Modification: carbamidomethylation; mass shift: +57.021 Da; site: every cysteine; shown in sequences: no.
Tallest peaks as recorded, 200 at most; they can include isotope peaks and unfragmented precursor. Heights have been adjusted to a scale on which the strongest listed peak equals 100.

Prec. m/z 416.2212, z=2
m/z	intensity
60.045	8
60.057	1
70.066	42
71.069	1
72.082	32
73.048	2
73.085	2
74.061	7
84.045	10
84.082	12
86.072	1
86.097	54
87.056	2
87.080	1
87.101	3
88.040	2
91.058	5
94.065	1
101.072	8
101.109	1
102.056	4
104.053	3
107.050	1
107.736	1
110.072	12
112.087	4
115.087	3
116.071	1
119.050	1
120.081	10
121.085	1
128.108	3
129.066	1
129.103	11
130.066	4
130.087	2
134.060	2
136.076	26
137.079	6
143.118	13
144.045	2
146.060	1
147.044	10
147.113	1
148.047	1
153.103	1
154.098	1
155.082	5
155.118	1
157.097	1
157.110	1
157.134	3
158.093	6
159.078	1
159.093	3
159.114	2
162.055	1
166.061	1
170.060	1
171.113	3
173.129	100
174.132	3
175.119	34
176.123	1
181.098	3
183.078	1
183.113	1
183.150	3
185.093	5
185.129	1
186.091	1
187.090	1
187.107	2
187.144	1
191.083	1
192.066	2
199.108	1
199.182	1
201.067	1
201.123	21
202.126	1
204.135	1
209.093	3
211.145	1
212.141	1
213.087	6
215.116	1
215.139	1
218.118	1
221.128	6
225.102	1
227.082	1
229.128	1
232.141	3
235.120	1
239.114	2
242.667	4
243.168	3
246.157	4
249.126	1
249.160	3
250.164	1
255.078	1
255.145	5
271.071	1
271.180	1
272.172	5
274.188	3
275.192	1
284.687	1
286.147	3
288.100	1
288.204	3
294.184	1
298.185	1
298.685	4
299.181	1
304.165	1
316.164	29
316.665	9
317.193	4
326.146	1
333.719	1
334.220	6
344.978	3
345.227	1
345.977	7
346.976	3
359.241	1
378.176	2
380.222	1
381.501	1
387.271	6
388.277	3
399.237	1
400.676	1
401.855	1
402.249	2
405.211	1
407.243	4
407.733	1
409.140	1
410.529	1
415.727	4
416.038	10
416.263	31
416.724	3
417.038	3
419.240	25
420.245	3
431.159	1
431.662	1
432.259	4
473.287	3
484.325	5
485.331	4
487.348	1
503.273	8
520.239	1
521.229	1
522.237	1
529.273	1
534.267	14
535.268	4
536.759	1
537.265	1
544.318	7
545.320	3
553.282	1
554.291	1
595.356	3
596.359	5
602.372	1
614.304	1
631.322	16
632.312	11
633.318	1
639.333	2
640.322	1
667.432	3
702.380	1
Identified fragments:
ion	m/z
y1 +R	175.119
y2 +P	272.172
y3 +F	419.240
y4 +D	534.267
y5 +P	631.322
y5^2	316.164
b2 +TV	201.123
y1-18	157.110
y1-17	158.093
y2-17	255.145
b2-18	183.113
a1	74.061
a2	173.129
internal PD-28	185.093
internal PD	213.087
imm P	70.066
imm V	72.082
imm D	88.040
imm R-17	112.087
imm F	120.081
imm P 13C	71.069
imm V 13C	73.085
imm F 13C	121.085
a2 13C	174.132
y1 13C	176.123
b2 13C	202.126
y5^2 13C	316.665
y3 13C	420.245
y4 13C	535.268
Ranking: {"TVPDFPR": "very strong"}
Chemical formula: C38H58N10O11
Monoisotopic mass: 830.4287 Da
Mass error: -1.0 ppm
Explained intensity: 44%
Measured neutral mass: 830.428 Da
Residues the ladder does not order: T1-V2

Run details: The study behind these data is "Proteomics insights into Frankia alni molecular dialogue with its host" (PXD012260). Organism of origin: Frankia alni ACN14a. The sample: strain: ACN14a. Digestion enzyme: trypsin. The experiment used Q Exactive as its mass spectrometer.